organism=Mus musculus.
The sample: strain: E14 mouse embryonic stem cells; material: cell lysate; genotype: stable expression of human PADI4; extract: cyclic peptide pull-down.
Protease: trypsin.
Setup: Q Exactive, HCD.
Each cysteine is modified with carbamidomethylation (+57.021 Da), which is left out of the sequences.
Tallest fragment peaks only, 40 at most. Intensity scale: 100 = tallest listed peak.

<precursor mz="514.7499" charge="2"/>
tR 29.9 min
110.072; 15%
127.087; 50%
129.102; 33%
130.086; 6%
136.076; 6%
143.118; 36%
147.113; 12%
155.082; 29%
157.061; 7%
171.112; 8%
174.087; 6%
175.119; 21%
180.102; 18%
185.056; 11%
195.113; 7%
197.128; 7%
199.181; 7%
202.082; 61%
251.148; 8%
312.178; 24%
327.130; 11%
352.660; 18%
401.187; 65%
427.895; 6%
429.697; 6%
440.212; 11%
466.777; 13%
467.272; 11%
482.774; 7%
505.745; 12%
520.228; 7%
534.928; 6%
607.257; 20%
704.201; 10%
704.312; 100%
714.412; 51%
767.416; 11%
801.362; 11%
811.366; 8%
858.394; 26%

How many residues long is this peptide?
The peptide is 10 residues long.

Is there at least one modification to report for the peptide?
No, nothing to report.

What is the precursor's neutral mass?
The calculation (m/z − 1.00728) × 2 returns 1027.485 Da.

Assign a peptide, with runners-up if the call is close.
GIGPPSGCQR (prob. 99%)

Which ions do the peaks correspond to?
internal GP-CO (127.087); a2 (143.118); internal GP (155.082); b2 (171.112); y1 (175.119); internal PP (195.113); y6++ (352.660); y7++ (401.187); y8++ (429.697); precursor-H2O++ (505.745); y4 (520.228); y5 (607.257); y6 (704.312); y7 (801.362); y8 (858.394)